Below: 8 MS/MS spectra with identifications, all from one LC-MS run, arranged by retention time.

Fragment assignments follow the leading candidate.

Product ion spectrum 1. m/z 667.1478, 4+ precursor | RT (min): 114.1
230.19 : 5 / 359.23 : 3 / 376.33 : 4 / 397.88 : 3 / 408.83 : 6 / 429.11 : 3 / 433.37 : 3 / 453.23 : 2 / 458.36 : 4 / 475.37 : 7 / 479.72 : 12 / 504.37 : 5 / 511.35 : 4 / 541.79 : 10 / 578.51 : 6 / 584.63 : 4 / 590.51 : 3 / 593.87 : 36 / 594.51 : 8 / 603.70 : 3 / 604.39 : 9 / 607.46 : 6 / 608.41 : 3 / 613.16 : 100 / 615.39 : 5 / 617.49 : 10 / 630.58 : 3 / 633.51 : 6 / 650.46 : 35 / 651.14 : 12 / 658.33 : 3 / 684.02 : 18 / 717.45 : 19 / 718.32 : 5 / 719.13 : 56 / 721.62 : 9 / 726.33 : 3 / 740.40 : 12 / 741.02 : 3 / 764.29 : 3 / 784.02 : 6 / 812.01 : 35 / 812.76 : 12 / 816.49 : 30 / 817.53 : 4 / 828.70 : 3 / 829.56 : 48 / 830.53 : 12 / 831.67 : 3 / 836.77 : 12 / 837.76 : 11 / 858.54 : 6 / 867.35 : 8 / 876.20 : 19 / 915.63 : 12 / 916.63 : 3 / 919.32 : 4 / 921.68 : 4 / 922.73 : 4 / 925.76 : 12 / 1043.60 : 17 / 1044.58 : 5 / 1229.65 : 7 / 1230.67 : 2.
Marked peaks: y1 = 376.33, b3 = 475.37, y8 3+ = 479.72, y2 = 504.37, y9 3+ = 541.79, y6 2+ = 593.87, b4 = 604.39, b12 3+ = 613.16, y11 3+ = 617.49, y3 = 633.51, y12 3+ or y7 2+ = 650.46, b10 2+ = 684.02, b5 = 717.45, b5 M+1 = 718.32, y8 2+ = 719.13, b15 3+ = 721.62, b11 2+ = 740.40, y9 2+ = 812.01, b6 = 816.49, b6 M+1 = 817.53, y5 = 829.56, y5 M+1 = 830.53, y10 2+ = 876.20, b7 = 915.63, b12 2+ = 919.32, y11 2+ = 925.76, b8 = 1043.60, b8 M+1 = 1044.58, b9 = 1229.65, b9 M+1 = 1230.67
Candidates: {"(tmt)-STGELVVQWHLK(tmt)PVEQK(tmt)": 0.99}
Calculated mass: 2664.5572 Da
Bonds covered: 13 of 16
Protein match: Large ribosomal subunit protein uL30m (MRPL30, Q8TCC3)
Location: 141-157
Species: Homo sapiens

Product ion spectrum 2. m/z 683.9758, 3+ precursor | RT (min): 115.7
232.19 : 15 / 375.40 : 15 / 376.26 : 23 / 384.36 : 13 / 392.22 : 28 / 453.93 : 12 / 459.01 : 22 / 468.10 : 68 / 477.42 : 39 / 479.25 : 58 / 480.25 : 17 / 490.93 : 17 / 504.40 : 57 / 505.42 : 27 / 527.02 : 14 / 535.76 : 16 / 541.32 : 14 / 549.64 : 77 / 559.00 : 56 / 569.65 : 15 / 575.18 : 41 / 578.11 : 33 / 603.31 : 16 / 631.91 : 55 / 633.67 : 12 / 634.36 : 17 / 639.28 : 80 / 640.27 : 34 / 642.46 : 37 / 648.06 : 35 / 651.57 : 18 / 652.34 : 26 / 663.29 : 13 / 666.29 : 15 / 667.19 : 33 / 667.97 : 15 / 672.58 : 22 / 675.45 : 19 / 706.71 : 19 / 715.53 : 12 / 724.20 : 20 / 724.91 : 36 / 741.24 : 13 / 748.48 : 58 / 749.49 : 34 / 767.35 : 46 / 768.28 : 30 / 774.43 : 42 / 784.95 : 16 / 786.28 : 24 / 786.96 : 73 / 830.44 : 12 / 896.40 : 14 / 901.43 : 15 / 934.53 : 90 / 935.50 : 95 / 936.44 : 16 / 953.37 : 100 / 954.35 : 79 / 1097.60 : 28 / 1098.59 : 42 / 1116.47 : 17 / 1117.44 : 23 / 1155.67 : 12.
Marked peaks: y2 = 232.19, y6 2+ = 384.36, y3 = 392.22, y8 2+ = 477.42, y4 = 479.25, y4 M+1 = 480.25, b7 2+ = 549.64, y9 2+ = 559.00, b8 2+ = 578.11, b4 = 634.36, y5 = 639.28, y5 M+1 = 640.27, b9 2+ = 642.46, b10 2+ = 706.71, b5 = 748.48, b5 M+1 = 749.49, y6 = 767.35, y6 M+1 = 768.28, b11 2+ = 786.28, y7 = 896.40, b6 = 934.53, y8 = 953.37, b7 = 1097.60, y9 = 1116.47
Candidates: {"(tmt)-LGSFNWYGEQC(cam)SC(cam)GR": 0.99}
Calculated mass: 2048.9036 Da
Bonds covered: 10 of 14
Protein match: Dual specificity protein phosphatase 12 (DUSP12, Q9UNI6)
Location: 297-311
Species: Homo sapiens

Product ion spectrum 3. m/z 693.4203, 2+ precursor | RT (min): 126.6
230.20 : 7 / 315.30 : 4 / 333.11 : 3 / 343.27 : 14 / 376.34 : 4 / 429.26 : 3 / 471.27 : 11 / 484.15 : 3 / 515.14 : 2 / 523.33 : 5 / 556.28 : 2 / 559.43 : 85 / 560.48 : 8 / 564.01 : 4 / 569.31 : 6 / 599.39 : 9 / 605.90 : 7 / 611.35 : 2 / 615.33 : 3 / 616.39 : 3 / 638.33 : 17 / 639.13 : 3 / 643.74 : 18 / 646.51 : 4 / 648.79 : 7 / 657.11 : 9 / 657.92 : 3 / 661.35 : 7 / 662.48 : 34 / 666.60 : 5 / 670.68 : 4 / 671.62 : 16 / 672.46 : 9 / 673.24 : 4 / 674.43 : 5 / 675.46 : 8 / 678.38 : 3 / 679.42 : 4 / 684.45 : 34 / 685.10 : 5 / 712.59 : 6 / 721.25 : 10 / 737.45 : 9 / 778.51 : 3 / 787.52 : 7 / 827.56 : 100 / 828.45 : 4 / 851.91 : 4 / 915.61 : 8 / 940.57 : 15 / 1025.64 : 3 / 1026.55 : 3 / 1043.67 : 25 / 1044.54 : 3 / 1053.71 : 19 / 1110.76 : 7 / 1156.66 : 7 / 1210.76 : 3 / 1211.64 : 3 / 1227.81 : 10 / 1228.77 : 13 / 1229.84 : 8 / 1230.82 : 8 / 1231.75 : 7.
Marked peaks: y3 = 333.11, b1 = 343.27, y4-NH3 = 429.26, b2 = 471.27, y5 = 559.43, y5 M+1 = 560.48, b3 = 599.39, y6 = 674.43, precursor-H2O 2+ = 684.45, b4 = 712.59, y7 = 787.52, b5 = 827.56, b5 M+1 = 828.45, y8 = 915.61, b6 = 940.57, y9-H2O = 1025.64, y9 = 1043.67, y9 M+1 = 1044.54, b7 = 1053.71, b8 = 1110.76
Candidates: {"(tmt)-LQQLDILGTR": 0.99}
Calculated mass: 1384.8241 Da
Bonds covered: 8 of 9
Protein match: F-box/LRR-repeat protein 4 (FBXL4, Q9UKA2)
Location: 561-570
Species: Homo sapiens

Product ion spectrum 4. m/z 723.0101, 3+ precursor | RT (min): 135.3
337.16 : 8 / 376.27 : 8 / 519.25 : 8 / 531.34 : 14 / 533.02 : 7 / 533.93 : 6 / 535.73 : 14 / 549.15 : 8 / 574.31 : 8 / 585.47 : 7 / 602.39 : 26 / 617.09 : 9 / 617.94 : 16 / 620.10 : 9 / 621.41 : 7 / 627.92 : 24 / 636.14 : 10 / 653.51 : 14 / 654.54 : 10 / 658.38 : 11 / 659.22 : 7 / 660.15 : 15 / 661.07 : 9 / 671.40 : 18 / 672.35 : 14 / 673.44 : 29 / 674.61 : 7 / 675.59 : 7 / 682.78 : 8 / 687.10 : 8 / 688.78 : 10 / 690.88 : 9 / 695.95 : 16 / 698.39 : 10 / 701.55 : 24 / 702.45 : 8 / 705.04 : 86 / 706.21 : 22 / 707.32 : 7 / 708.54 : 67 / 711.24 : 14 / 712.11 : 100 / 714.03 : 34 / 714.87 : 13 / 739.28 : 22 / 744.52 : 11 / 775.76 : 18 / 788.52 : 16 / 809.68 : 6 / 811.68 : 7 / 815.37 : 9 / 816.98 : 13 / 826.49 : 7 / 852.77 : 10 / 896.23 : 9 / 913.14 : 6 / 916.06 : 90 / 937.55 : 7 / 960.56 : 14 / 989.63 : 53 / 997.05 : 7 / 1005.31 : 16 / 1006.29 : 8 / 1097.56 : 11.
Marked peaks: b2 = 337.16, y4 = 531.34, y11 2+ = 535.73, b10 2+ = 549.15, b5-H2O = 574.31, y5-NH3 = 585.47, y5 = 602.39, y13 2+ = 627.92, y14 2+ = 671.40, y6 = 673.44, y6 M+1 = 674.61, b14 2+ = 712.11, b6 = 739.28, y7 = 744.52, y16 2+ = 788.52, y8 = 815.37, y17 2+ = 816.98, b7 = 826.49, y19 2+ = 916.06, y20 2+ = 989.63, b20 2+ = 997.05, b10 = 1097.56
Candidates: {"(ac)-M(ox)FPTGFSSPSPSAAAAAQEVR": 0.99}
Calculated mass: 2166.0052 Da
Bonds covered: 14 of 20
Protein match: Isoform 2 of Cullin-4B (CUL4B, Q13620-1)
Location: 1-21
Species: Homo sapiens

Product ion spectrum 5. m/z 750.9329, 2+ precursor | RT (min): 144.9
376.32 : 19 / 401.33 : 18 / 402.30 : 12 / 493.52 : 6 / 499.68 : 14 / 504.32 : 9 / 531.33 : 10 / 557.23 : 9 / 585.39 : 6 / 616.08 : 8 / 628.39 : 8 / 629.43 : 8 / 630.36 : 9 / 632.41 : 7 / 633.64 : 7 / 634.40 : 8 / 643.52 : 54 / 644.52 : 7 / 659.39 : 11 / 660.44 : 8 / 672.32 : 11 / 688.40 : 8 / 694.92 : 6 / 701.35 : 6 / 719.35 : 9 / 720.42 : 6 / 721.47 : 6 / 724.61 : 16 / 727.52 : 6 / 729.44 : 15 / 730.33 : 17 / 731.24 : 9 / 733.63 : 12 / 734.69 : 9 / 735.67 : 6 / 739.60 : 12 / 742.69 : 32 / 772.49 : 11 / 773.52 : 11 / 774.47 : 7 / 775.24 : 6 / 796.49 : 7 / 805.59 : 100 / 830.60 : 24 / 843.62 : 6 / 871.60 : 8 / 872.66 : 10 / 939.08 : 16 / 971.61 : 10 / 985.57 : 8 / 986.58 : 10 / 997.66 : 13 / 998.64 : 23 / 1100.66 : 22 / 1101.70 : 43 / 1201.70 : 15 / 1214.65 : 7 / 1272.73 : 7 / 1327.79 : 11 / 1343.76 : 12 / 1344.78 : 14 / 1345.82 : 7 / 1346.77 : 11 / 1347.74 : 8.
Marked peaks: y3 = 401.33, b2 = 402.30, b3 = 531.33, y5 = 630.36, b4 = 659.39, y6 = 729.44, b5 = 772.49, a6 = 843.62, b6 = 871.60, b7 = 985.57, b8 = 1100.66
Candidates: {"(tmt)-ATEQLVNDILR": 0.90}
Calculated mass: 1499.8510 Da
Bonds covered: 7 of 10
Protein match: YEATS domain-containing protein 2 (YEATS2, Q9ULM3)
Location: 1363-1373
Species: Homo sapiens

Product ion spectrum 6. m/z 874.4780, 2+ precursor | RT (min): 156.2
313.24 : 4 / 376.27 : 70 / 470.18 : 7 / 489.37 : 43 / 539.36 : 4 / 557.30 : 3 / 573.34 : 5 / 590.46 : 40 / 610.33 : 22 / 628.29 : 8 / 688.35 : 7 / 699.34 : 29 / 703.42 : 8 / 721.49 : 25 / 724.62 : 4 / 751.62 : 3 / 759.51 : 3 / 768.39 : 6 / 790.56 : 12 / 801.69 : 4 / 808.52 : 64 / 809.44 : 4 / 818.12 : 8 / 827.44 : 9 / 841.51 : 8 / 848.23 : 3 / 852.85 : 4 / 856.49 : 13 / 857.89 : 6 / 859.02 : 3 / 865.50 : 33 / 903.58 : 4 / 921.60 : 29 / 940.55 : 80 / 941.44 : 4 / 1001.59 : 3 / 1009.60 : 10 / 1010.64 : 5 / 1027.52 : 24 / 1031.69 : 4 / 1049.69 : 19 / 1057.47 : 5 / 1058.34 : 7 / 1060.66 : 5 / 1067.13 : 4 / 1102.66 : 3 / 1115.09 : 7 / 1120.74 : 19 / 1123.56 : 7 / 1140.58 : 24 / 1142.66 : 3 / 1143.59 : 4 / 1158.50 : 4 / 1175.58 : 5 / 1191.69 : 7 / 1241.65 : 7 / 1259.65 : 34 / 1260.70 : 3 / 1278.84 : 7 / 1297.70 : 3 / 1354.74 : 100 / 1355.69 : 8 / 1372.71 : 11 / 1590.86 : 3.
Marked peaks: a3 = 313.24, y1 = 376.27, b4 = 470.18, y2 = 489.37, b5-H2O = 539.36, b5 = 557.30, y3-NH3 = 573.34, y3 = 590.46, b6-H2O = 610.33, b6 = 628.29, b7 = 699.34, y4-H2O = 703.42, y4 = 721.49, y12 2+ = 768.39, y5-H2O = 790.56, y5 = 808.52, y13 2+ = 818.12, b8 = 827.44, precursor-H2O 2+ = 865.50, y6-H2O = 903.58, y6 = 921.60, b9 = 940.55, b9 M+1 = 941.44, b10-H2O = 1009.60, b10 = 1027.52, y7-H2O = 1031.69, y7 = 1049.69, y8-H2O = 1102.66, y8 = 1120.74, b11-H2O = 1140.58, b11 = 1158.50, y9 = 1191.69, b12-H2O = 1241.65, b12 = 1259.65, y10 = 1278.84, b13-H2O = 1354.74, b13 = 1372.71
Candidates: {"(ac)-AVQESAAQLSMTLK(tmt)": 0.99}
Calculated mass: 1746.9389 Da
Bonds covered: 12 of 13
Protein match: E3 ubiquitin-protein transferase MAEA (MAEA, Q7L5Y9)
Location: 2-15
Species: Homo sapiens

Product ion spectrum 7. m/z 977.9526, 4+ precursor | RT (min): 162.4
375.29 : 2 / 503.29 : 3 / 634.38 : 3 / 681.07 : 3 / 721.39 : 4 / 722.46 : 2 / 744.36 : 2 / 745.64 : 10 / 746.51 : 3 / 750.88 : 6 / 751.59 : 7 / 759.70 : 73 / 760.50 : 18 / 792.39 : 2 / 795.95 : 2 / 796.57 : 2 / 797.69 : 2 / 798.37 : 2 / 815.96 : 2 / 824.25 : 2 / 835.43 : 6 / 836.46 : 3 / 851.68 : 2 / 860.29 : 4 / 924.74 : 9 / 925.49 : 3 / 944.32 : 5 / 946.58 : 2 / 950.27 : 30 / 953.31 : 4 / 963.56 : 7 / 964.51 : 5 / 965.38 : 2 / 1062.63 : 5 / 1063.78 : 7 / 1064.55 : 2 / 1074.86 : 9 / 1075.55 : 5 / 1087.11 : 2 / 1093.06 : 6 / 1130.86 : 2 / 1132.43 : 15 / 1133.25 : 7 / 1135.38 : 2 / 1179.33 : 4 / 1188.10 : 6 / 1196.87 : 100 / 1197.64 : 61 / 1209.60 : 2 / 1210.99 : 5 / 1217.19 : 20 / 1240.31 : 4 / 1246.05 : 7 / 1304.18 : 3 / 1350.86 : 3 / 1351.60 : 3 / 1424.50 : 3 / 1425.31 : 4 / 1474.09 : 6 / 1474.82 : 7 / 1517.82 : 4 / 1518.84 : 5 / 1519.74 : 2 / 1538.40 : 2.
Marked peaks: y3 = 375.29, y4 = 503.29, y5 = 634.38, b9 2+ = 681.07, y6 = 721.39, y6 M+1 = 722.46, b10 2+ = 745.64, y13 2+ = 759.70, y7 = 835.43, y7 M+1 = 836.46, b13 2+ = 924.74, y8-NH3 = 946.58, y8 = 963.56, y8 M+1 = 964.51, y9 = 1062.63, b16 2+ or y27-H2O 3+ = 1074.86, b17 2+ = 1132.43, b18 2+ = 1196.87, y10 = 1209.60, b21 2+ = 1350.86, y13 = 1517.82, y13 M+1 = 1518.84
Candidates: {"(tmt)-GGYYYYHNLETQEGGWDEPPNFVQNSMQLSR": 0.99}
Calculated mass: 3907.7739 Da
Bonds covered: 13 of 30
Protein match: Ras GTPase-activating-like protein IQGAP1 (IQGAP1, P46940)
Location: 692-722
Species: Homo sapiens

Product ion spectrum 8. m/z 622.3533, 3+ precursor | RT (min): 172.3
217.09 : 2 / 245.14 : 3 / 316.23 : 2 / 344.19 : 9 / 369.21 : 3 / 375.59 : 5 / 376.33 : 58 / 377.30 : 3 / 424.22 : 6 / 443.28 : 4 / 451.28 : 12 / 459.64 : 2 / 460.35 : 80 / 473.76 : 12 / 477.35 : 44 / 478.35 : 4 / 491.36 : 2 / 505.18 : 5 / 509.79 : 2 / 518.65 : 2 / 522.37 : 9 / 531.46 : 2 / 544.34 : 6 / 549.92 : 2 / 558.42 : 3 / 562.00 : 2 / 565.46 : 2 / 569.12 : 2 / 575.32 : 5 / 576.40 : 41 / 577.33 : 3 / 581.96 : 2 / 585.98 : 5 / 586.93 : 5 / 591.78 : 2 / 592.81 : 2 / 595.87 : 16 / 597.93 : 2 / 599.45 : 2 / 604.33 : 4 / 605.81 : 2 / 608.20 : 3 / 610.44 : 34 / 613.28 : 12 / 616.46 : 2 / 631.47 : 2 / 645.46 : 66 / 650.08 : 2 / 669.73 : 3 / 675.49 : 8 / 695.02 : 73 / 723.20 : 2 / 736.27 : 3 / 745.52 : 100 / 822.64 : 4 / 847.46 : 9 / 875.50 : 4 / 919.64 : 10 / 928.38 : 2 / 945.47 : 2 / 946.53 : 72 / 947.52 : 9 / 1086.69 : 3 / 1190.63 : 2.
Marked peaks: y1 = 376.33, y1 M+1 = 377.30, y6-H2O 2+ = 451.28, y6 2+ = 460.35, b6 2+ = 473.76, y2 = 477.35, y2 M+1 = 478.35, y7 2+ = 509.79, b7 2+ = 522.37, y3-H2O = 558.42, y8-H2O 2+ = 565.46, y3 = 576.40, y3 M+1 = 577.33, b8 2+ = 595.87, b9 2+ = 645.46, y4 = 675.49, b10 2+ = 695.02, b11 2+ = 745.52, y5 = 822.64, b5 = 847.46, y6 = 919.64, b6 = 946.53, b6 M+1 = 947.52, b8 = 1190.63
Candidates: {"(tmt)-DFPEEVPFVVTK(tmt)": 0.99}
Calculated mass: 1864.0388 Da
Bonds covered: 7 of 11
Protein match: GEM-interacting protein (GMIP, Q9P107)
Location: 559-570
Species: Homo sapiens

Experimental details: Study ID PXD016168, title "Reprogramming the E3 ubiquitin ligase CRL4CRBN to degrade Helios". The sample was prepared from Homo sapiens. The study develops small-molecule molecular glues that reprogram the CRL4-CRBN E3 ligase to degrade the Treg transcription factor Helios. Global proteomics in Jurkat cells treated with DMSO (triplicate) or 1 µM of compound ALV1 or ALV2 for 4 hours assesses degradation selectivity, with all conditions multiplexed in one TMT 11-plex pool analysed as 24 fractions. Conditions of this sample: run type: fraction series; strain: Jurkat; material: cells; health: T-cell acute lymphoblastic leukemia cell line; time: 4 hours; tmt channels: vehicle (DMSO) x3, ALV1 1 µM, ALV2 1 µM; fraction: 8. The protease used was trypsin. Precursors were fragmented using CID; instrument: Orbitrap Fusion Lumos. Fragment masses are of low resolution, good to about 0.5 m/z.